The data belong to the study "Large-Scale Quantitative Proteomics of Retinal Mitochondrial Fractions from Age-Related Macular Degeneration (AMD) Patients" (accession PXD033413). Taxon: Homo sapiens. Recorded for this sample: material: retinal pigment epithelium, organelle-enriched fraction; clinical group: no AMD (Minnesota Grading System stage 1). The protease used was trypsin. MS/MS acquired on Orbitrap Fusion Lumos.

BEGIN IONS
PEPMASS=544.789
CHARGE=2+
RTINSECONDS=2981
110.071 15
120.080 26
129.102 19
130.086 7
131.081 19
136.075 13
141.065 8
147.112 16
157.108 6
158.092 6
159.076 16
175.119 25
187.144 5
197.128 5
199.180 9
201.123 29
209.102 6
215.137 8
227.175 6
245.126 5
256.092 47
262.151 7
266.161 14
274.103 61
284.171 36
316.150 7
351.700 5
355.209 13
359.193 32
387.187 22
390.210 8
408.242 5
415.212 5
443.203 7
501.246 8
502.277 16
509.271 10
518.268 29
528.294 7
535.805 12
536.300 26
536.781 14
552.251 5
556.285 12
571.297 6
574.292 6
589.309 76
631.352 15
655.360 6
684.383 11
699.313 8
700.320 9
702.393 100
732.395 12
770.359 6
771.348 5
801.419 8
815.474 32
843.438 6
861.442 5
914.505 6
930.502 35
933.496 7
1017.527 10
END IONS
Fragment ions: {"immonium H": 110.071, "immonium F": 120.080, "y1-H2O": 129.102, "y1-NH3": 130.086, "a2": 131.081, "b2-H2O": 141.065, "y1": 147.112, "b2": 159.076, "IL-CO internal": 199.180, "LS internal": 201.123, "AH internal": 209.102, "IL internal": 227.175, "b3-H2O": 256.092, "y2-H2O": 266.161, "b3": 274.103, "y2": 284.171, "SDI internal": 316.150, "y6²⁺": 351.700, "y3": 355.209, "a4": 359.193, "b4": 387.187, "y7²⁺": 408.242, "SFAH internal": 443.203, "y4": 502.277, "y9²⁺": 509.271, "y5-H2O": 571.297, "y5": 589.309, "y6-H2O": 684.383, "y6": 702.393, "y7": 815.474, "y8": 930.502, "y9": 1017.527}
Rank 1: ASDILSFAHK
How sure: firm
Calculated monoisotopic mass: 1087.5662 Da; Share of listed intensity explained: 70%; Bond coverage: 9 of 9; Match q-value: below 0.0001; Observed mass: 1087.563 Da
Further peaks fit a co-eluting peptide: KYEMFAQTLQQSR, 3+, precursor 543.94. Ions: y1 175.119, y2 262.151, y3 390.210, y4 518.268, b4 552.251, y5 631.352, b5 699.313, y6 732.395